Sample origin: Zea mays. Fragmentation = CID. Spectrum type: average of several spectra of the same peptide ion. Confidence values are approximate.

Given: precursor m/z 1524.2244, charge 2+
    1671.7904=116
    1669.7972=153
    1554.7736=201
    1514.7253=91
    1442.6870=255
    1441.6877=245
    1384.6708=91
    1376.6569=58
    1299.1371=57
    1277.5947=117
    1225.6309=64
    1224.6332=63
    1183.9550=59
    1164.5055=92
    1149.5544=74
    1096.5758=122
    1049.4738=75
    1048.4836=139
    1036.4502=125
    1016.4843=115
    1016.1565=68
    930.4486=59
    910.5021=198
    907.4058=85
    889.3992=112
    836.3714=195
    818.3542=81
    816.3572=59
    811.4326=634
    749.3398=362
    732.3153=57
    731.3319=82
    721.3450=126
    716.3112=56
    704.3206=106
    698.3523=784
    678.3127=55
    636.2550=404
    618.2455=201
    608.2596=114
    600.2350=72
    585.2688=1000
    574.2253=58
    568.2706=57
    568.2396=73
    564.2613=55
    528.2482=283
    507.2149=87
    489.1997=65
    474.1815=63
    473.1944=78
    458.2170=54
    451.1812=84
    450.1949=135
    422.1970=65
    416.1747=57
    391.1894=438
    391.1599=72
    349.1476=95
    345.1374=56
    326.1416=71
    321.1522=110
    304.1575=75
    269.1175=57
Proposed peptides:
- GGAYTGEISAEQ(deam)LVDIGC(cam)Q(deam)WVILGHSER, firm
Mods: deamidation on Q12, carbamidomethylation on C18 and deamidation on Q19 | Elemental formula: C132H203N35O46S | Calculated mass: 3046.4342 Da | Bond coverage: 17 of 27
Fragment matches: 304.1575 is y2 | 321.1522 is a4 | 349.1476 is b4 | 391.1894 is y3 | 422.1970 is a5 | 450.1949 is b5 | 451.1812 is int YTGE | 489.1997 is b6-H2O | 507.2149 is b6 | 528.2482 is y4 | 568.2396 is y5-NH3 | 585.2688 is y5 | 608.2596 is a7 | 618.2455 is b7-H2O | 636.2550 is b7 | 698.3523 is y6 | 721.3450 is a8 | 731.3319 is b8-H2O | 749.3398 is b8 | 811.4326 is y7 | 818.3542 is b9-H2O | 836.3714 is b9 | 889.3992 is b10-H2O | 907.4058 is b10 | 910.5021 is y8 | 1036.4502 is b11 | 1096.5758 is y9 | 1225.6309 is y10